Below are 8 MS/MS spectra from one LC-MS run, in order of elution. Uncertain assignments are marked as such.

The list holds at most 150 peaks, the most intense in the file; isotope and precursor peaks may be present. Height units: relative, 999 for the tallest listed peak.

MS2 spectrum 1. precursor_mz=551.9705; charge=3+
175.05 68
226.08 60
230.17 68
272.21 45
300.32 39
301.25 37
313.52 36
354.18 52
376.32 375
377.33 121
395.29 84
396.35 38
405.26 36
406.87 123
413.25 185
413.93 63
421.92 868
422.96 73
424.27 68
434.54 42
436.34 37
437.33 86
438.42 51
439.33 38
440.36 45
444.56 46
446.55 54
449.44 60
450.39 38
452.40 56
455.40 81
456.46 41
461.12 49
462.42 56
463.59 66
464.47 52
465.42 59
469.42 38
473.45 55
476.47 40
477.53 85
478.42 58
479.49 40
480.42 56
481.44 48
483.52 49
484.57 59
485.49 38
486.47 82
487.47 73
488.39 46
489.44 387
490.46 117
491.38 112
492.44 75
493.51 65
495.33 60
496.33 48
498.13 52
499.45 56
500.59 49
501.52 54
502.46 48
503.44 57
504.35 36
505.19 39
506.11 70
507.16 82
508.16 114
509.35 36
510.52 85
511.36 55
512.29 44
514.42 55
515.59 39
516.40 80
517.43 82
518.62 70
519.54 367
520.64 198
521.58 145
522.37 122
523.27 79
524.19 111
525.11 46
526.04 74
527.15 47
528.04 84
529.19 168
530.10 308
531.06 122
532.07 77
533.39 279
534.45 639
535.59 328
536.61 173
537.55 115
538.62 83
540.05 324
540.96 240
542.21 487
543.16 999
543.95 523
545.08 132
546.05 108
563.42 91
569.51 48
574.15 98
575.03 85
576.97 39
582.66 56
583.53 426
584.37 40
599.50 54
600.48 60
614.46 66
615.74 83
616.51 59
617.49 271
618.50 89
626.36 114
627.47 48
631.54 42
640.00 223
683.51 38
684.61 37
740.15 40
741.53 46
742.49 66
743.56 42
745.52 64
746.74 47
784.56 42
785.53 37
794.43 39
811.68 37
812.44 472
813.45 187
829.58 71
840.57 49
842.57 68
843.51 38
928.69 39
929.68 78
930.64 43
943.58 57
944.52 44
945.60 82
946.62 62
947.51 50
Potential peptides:
  [TMT6plex]-GHSN[Deamidated]GEPQQIK[TMT6plex] (98%)
Chemical formula: C65[13C]8H118N18[15N]2O23 | Theoretical neutral mass: 1652.8888 Da | Taxon: Synechococcus elongatus | Measured neutral mass: 1652.890 Da
Fragment assignments:
mz,ion
421.92,y5²⁺
812.44,b6
583.53,b9²⁺
489.44,y2
376.32,y1
519.54,b8²⁺
617.49,y3
640.00,b10²⁺
813.45,b6+i
406.87,b6²⁺
377.33,y1+i
490.46,y2+i
626.36,b4
618.50,y3+i
510.52,b8-H2O²⁺
615.74,y9²⁺
486.47,y6²⁺
455.40,b7²⁺
424.27,b2
842.57,y5
745.52,y4
627.47,b4+i
843.51,y5+i

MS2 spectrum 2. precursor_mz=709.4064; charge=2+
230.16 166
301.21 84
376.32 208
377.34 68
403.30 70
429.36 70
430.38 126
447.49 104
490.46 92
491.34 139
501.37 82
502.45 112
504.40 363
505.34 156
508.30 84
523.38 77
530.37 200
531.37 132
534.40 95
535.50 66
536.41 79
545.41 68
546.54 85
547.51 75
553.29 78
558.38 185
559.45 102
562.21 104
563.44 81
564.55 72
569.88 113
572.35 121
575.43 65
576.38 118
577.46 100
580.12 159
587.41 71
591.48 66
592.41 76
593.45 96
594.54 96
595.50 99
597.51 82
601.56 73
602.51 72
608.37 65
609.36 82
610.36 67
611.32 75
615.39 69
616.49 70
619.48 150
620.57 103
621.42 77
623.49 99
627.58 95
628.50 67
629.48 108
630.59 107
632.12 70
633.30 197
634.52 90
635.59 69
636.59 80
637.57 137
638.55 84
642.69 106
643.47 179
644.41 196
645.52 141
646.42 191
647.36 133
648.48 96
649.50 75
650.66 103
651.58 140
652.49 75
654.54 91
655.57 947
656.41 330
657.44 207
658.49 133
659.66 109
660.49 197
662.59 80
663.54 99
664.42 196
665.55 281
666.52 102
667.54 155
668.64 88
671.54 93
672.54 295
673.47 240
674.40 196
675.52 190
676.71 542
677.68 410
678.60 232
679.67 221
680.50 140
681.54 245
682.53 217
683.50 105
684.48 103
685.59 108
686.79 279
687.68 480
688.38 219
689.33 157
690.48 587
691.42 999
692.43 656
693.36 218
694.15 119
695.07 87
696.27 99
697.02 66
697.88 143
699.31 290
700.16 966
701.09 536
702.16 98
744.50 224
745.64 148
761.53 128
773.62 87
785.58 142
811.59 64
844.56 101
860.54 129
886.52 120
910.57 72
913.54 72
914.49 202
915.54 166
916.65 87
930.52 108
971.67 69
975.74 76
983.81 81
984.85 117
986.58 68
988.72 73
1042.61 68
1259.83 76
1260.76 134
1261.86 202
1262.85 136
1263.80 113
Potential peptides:
  [TMT6plex]-AQ[Deamidated]QVQEGAK[TMT6plex] (85%)
  [TMT6plex]-AQQ[Deamidated]VQEGAK[TMT6plex] (5%)
Chemical formula: C55[13C]8H106N14[15N]2O20 | Theoretical neutral mass: 1416.7978 Da | Taxon: Synechococcus elongatus | Measured neutral mass: 1416.798 Da
Fragment assignments (first sequence):
mz,ion
700.16,prec-H2O²⁺
504.40,y3
376.32,y1
914.49,b6
530.37,a3
633.30,y4
558.38,b3
505.34,y3+i
785.58,b5
860.54,y6
761.53,y5
430.38,b2
447.49,y2
301.21,b1
988.72,y7
429.36,y2-H2O
616.49,y4-NH3
615.39,y4-H2O
377.34,y1+i
1042.61,b8

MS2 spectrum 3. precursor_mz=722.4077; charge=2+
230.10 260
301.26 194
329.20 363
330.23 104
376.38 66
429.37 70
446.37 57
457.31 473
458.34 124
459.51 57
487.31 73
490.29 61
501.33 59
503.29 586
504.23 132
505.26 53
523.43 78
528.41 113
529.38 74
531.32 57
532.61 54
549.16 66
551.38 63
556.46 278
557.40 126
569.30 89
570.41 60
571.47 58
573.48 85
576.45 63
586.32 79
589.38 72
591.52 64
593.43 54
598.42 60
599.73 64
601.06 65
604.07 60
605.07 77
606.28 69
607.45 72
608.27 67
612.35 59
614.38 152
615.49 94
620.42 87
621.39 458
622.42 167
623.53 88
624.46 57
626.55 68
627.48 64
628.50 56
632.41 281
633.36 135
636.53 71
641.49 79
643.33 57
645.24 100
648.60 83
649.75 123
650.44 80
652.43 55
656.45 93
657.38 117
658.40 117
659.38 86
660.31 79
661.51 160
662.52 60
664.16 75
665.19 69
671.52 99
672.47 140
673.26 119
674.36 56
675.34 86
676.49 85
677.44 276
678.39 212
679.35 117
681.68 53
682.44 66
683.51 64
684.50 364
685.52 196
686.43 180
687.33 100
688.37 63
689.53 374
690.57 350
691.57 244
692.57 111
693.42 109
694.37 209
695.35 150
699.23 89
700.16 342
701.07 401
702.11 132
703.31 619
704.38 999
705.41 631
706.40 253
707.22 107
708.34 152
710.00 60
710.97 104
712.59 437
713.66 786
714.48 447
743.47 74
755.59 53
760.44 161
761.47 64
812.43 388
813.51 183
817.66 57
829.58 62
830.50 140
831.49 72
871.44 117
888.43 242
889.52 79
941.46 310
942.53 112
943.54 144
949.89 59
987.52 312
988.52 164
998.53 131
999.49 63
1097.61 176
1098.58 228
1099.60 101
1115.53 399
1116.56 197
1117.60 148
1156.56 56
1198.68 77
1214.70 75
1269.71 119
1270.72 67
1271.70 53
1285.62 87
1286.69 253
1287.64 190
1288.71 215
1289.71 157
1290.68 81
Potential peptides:
  [TMT6plex]-VQVQQQ[Deamidated]GVTAR (95%)
Chemical formula: C58[13C]4H107N18[15N]O20 | Theoretical neutral mass: 1442.8044 Da | Measured neutral mass: 1442.801 Da
Fragment assignments:
mz,ion
713.66,prec-H2O²⁺
503.29,y5
457.31,b2
1115.53,y10
812.43,b5
684.50,b4
329.20,b1
987.52,y9
941.46,b6
632.41,y6
556.46,b3
888.43,y8
1098.58,y10-NH3
1116.56,y10+i
685.52,b4+i
301.26,a1
813.51,b5+i
1097.61,b8
988.52,y9+i
760.44,y7
633.36,y6+i
504.23,y5+i
998.53,b7
557.40,b3+i
458.34,b2+i
1269.71,b10
871.44,y8-NH3
528.41,a3
942.53,b6+i
1099.60,y10-NH3+i
656.45,a4
889.52,y8+i
1198.68,b9
1270.72,b10+i
761.47,y7+i
999.49,b7+i
446.37,y4

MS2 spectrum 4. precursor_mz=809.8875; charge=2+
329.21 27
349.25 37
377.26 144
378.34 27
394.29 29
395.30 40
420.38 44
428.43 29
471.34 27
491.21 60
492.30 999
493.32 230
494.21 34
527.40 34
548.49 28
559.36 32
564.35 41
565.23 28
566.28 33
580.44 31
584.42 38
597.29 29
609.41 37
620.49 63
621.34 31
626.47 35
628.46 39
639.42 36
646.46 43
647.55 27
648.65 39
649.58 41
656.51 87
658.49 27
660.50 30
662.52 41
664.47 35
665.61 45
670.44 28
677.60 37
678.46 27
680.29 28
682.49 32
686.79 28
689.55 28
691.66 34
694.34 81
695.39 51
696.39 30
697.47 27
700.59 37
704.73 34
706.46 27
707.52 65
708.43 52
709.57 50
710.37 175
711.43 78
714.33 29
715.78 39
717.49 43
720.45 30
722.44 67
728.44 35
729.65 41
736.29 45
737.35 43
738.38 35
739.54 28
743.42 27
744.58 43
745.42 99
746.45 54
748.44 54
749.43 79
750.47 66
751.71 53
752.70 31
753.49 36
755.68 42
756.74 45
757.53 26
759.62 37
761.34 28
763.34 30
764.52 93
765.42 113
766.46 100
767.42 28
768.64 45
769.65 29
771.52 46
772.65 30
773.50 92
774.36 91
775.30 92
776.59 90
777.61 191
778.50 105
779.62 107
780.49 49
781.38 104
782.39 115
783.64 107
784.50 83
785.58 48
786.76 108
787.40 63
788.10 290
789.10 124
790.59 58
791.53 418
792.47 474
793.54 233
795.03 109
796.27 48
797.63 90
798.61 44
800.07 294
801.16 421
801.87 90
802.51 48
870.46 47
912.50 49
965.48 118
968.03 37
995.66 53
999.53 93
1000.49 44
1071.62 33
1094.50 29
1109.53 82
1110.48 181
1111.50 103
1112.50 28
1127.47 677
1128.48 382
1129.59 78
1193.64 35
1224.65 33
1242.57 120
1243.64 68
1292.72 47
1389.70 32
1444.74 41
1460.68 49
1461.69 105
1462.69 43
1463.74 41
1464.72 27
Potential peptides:
  [TMT6plex]-FN[Deamidated]QSYGGSGSQTR (99%)
Chemical formula: C65[13C]4H104N19[15N]O25 | Theoretical neutral mass: 1617.7586 Da | Measured neutral mass: 1617.760 Da
Fragment assignments:
mz,ion
492.30,b2
1127.47,y11
801.16,prec-H2O²⁺
493.32,b2+i
1110.48,b9-H2O or y11-NH3
377.26,b1
1242.57,y12
999.53,y10
801.87,prec-NH3²⁺
1109.53,y11-H2O
749.43,y8
1243.64,y12+i
912.50,y9
870.46,b5
1000.49,y10+i
1444.74,b12
349.25,a1
378.34,b1+i

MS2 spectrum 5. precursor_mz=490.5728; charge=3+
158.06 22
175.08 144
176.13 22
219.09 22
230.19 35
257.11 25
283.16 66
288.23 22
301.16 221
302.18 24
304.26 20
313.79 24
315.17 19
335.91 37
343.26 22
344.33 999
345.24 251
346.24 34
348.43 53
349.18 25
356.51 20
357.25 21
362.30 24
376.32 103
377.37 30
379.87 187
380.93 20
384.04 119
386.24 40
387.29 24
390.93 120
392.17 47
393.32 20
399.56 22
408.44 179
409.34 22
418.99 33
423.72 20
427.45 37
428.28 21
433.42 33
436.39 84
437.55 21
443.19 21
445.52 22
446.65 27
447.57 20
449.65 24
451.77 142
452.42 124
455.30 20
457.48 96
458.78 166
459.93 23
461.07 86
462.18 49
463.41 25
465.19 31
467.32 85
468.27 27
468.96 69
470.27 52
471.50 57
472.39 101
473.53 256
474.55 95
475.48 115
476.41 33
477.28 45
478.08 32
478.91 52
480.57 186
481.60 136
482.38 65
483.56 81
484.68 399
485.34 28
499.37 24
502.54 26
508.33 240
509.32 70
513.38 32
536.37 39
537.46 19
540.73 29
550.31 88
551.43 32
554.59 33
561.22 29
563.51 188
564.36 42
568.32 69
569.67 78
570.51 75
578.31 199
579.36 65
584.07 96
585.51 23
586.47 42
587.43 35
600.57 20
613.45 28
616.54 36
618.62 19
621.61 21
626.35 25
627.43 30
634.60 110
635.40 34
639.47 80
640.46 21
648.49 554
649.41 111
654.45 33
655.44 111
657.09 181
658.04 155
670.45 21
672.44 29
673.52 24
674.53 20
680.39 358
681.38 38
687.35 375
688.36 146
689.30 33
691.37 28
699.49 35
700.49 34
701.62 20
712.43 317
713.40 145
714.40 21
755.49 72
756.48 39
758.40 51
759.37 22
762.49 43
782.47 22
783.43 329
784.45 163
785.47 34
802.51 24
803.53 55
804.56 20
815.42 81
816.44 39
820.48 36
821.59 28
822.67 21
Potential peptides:
  [TMT6plex]-DYFGAHT[Dehydrated]YER (50%)
  something else (50%)
Measured neutral mass: 1468.697 Da
Fragment assignments:
mz,ion
344.33,y5²⁺
648.49,b9²⁺
484.68,prec-H2O³⁺
687.35,y5
783.43,b5
712.43,b4
508.33,b2
563.51,y9²⁺
379.87,y6²⁺
408.44,y7²⁺
784.45,b5+i
688.36,y5+i
713.40,b4+i
175.08,y1
451.77,b6-H2O²⁺
655.44,b3
584.07,b8²⁺
550.31,y4
461.07,b6²⁺
467.32,y3
815.42,y7
639.47,b9-H2O²⁺
509.32,b2+i
758.40,y6
816.44,y7+i
551.43,y4+i
468.27,y3+i
759.37,y6+i
304.26,y2

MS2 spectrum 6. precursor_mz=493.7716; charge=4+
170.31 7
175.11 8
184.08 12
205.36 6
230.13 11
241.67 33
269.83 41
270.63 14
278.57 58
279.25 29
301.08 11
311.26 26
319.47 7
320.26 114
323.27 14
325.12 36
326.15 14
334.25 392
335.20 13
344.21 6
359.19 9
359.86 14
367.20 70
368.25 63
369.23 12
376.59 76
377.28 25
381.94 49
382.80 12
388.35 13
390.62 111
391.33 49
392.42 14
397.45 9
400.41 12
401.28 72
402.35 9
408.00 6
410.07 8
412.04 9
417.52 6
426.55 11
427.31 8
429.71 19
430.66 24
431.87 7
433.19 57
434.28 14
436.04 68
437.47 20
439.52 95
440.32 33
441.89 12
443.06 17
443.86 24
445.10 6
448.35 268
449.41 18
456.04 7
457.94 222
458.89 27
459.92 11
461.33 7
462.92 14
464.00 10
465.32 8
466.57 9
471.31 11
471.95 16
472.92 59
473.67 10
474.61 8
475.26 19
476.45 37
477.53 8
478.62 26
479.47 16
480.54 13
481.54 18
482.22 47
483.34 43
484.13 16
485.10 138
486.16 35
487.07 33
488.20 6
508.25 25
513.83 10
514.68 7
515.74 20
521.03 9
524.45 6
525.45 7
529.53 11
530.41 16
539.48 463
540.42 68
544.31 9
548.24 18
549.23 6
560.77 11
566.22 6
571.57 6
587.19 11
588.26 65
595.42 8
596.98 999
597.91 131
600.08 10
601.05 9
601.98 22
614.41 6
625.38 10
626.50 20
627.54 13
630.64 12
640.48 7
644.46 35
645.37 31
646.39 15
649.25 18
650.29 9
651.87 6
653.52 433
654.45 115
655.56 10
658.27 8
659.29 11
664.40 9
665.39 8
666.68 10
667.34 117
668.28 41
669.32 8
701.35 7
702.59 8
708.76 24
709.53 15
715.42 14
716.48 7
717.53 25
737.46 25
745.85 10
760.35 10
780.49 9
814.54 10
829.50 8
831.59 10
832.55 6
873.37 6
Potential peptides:
  [TMT6plex]-HN[Deamidated]GQLDYLRPDGK[TMT6plex] (90%)
Chemical formula: C81[13C]8H140N22[15N]2O26 | Theoretical neutral mass: 1971.0580 Da | Measured neutral mass: 1971.057 Da
Fragment assignments:
mz,ion
596.98,y8²⁺
539.48,y7²⁺
653.52,y9²⁺
334.25,b4²⁺
448.35,b6²⁺
457.94,y6²⁺
667.34,b4
390.62,b5²⁺
439.52,b6-H2O²⁺
367.20,b1
433.19,y2
482.22,b2
668.28,b4+i
717.53,y10²⁺
434.28,y2+i

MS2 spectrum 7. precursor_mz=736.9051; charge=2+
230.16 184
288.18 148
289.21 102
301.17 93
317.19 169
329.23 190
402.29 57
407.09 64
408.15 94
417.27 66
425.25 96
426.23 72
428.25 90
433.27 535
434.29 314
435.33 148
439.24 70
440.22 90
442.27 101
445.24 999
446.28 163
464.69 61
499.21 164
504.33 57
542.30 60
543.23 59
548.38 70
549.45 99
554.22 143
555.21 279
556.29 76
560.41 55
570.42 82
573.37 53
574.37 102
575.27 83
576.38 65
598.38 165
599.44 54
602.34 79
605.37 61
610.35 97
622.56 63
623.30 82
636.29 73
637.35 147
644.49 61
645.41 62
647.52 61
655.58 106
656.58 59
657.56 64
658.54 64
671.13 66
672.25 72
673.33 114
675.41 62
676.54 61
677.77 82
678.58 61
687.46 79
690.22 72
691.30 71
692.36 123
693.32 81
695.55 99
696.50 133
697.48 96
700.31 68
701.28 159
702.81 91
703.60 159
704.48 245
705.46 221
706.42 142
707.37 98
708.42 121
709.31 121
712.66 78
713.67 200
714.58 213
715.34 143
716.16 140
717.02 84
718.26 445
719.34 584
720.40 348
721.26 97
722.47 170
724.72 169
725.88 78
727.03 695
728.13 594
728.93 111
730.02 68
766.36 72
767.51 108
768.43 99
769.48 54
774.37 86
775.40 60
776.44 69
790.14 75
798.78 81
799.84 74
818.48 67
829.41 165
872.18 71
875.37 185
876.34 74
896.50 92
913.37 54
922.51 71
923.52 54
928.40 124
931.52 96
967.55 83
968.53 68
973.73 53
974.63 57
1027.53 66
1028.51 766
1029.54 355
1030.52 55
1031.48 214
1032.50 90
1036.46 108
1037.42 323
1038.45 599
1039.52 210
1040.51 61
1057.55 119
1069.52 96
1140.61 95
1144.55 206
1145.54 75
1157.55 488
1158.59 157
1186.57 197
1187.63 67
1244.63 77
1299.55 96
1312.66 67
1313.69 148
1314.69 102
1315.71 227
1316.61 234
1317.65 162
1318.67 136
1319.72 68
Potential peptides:
  [TMT6plex]-VIGVGGGGSN[Deamidated]GVNR (98%)
Chemical formula: C58[13C]4H106N19[15N]O21 | Theoretical neutral mass: 1471.7946 Da | Taxon: Synechococcus elongatus | Measured neutral mass: 1471.796 Da
Fragment assignments:
mz,ion
445.24,y4
1028.51,b10
1029.54,b10+i
1031.48,y12
1144.55,y13
329.23,b1
875.37,y10
598.38,b4
499.21,b3
446.28,y4+i
637.35,b5-H2O
442.27,b2
301.17,a1
428.25,y4-NH3
1032.50,y12+i
570.42,a4
1145.54,y13+i
876.34,y10+i
818.48,y9
542.30,y5-H2O
560.41,y5
599.44,b4+i
769.48,b7

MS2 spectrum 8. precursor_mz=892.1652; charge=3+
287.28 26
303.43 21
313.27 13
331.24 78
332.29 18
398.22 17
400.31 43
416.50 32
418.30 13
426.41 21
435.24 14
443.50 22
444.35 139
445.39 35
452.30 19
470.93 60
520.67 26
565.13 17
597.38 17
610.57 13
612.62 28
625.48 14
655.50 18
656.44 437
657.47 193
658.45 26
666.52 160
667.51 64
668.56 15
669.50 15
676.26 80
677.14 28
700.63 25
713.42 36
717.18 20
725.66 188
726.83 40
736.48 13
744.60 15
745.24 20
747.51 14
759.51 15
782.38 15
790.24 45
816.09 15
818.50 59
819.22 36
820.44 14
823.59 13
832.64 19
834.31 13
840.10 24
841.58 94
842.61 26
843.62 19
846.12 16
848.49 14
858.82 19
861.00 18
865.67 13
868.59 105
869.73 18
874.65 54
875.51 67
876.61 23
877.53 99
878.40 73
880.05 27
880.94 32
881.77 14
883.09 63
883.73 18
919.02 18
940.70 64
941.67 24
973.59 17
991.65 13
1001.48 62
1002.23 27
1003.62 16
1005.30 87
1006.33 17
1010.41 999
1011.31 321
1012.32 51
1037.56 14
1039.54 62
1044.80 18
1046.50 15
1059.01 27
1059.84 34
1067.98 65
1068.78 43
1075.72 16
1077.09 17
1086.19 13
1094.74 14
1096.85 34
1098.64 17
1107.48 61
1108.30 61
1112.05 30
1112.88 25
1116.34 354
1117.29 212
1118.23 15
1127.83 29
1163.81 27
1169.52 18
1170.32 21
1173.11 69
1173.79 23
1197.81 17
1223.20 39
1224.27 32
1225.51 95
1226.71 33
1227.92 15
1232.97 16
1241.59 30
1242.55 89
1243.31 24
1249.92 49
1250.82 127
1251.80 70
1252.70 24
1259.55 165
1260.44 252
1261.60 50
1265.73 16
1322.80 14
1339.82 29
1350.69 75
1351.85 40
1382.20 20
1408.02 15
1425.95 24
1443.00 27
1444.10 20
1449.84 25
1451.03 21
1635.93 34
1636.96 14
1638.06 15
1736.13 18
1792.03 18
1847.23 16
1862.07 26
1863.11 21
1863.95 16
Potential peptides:
  [TMT6plex]-TLPN[Deamidated]GQVVGEVTK[TMT6plex]PETINYR (98%)
Chemical formula: C113[13C]8H198N28[15N]2O37 | Theoretical neutral mass: 2673.4743 Da | Measured neutral mass: 2673.474 Da
Fragment assignments:
mz,ion
1010.41,y16²⁺
656.44,b4
1116.34,y18²⁺
657.47,b4+i
725.66,y10²⁺
666.52,y5
444.35,b2
1250.82,b19²⁺
1225.51,b10
841.58,b6
1242.55,b19-NH3²⁺
1005.30,b15²⁺
676.26,y9²⁺
331.24,b1
1350.69,y9
875.51,y7-NH3
667.51,y5+i
1039.54,b8
818.50,y12²⁺
1249.92,y8
790.24,y11²⁺
1351.85,y9+i
445.39,b2+i
1635.93,y12
1096.85,b9
1226.71,b10+i
842.61,b6+i
1449.84,y10
1425.95,b12
876.61,y7-NH3+i
426.41,b2-H2O
1451.03,y10+i
1636.96,y12+i

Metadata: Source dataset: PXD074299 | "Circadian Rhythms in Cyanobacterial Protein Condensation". Derived from Synechococcus elongatus PCC 7942 = FACHB-805. Recorded for this sample: strain: PCC 7942; time: dawn; extract: soluble supernatant fraction. Digestion: trypsin. Setup: Orbitrap Fusion Lumos, CID. The fragment scans are low resolution (about ±0.5 m/z).